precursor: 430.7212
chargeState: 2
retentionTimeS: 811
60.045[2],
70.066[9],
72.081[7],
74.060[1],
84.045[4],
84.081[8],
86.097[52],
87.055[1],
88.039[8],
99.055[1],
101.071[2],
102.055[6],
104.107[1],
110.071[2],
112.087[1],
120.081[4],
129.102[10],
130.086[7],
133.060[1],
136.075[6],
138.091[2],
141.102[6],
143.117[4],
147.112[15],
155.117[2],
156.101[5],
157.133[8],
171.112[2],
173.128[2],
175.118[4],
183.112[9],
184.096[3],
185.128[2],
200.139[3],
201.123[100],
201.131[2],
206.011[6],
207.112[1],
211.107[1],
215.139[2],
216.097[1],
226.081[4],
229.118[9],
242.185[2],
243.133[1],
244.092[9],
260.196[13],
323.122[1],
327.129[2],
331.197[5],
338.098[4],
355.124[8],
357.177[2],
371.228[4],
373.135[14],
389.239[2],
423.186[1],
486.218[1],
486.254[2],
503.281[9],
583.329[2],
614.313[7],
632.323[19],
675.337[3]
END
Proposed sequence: DLENEIK
P(correct): 85%
Other candidates: none close
Modifications: none
Chemical formula: C36H61N9O15
Calculated mass: 859.4287 Da
Cleavages seen: 5 of 6
Order taken from the database: D1-L2
Ion assignments: 84.045 imm. E-H2O, 84.081 imm. K-NH3, 86.097 imm. L/I, 87.055 imm. N, 88.039 a1, 102.055 imm. E, 129.102 y1-H2O, 130.086 y1-NH3, 147.112 y1, 201.123 a2, 211.107 b2-H2O, 215.139 LE-CO internal, 216.097 EN-CO internal, 226.081 EN-H2O internal, 229.118 b2, 242.185 y2-H2O, 243.133 LE internal, 244.092 EN internal, 260.196 y2, 355.124 ENE-H2O internal, 357.177 LEN internal, 371.228 y3-H2O, 373.135 ENE internal, 389.239 y3, 486.218 LENE internal, 486.254 y4-NH3, 503.281 y4, 614.313 y5-H2O, 632.323 y5

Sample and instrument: Sample organism: Mus musculus. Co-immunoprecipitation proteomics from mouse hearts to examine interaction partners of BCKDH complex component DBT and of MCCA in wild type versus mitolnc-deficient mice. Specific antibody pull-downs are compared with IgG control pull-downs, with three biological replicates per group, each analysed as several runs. Sample conditions: treatment: anti-MCCA antibody pull-down. The protease used was trypsin. Run on Q Exactive, fragmented with HCD.